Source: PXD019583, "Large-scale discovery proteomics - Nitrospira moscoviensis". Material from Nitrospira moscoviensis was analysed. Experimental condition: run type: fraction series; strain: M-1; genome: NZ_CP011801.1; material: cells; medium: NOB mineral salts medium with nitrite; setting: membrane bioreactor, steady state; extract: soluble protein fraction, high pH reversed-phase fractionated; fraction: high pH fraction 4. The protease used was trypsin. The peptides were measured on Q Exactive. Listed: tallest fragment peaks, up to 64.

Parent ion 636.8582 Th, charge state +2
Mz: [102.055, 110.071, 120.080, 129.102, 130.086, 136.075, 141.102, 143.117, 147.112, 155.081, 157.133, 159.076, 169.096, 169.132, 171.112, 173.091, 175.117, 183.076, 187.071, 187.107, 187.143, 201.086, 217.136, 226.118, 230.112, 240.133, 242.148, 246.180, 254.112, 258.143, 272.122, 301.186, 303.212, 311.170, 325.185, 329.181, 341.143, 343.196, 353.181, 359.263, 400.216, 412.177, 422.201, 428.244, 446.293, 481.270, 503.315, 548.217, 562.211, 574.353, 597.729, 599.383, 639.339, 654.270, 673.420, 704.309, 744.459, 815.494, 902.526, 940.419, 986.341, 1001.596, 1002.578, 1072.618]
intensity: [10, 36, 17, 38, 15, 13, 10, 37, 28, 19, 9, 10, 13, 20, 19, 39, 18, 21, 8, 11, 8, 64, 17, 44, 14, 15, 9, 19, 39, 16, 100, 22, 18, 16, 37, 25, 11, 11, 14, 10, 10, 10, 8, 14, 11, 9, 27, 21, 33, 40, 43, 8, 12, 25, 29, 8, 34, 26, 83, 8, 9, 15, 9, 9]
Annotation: 147.112 y1 +K, 246.180 y2 +V, 359.263 y3 +L, 446.293 y4 +S, 503.315 y5 +G, 574.353 y6 +A, 673.420 y7 +V, 744.459 y8 +A, 815.494 y9 +A, 902.526 y10 +S, 1001.596 y11 +V, 201.086 b2 +EA, 272.122 b3 +A, 129.102 y1-H2O, 130.086 y1-NH3, 183.076 b2-H2O, 254.112 b3-H2O, 353.181 b4-H2O, 102.055 a1, 173.091 a2, 143.117 int. AV-CO, 159.076 int. SA, 169.096 int. VS-H2O, 171.112 int. AV, 187.107 int. VS, 230.112 int. SAA, 240.133 int. AVS-H2O, 242.148 int. AAV, 258.143 int. AVS, 329.181 int. AAVS
Plausible peptides: {"EAAVSAAVAGSLVK": "very high"}
Elemental formula: C55H97N15O19
Calculated mass: 1271.7085 Da
Error: -5.2 ppm
Share of listed intensity explained: 59%
Bond coverage: 12 of 13
Organism: Nitrospira moscoviensis
Measured neutral mass: 1271.702 Da
Order taken from the database: E1-A2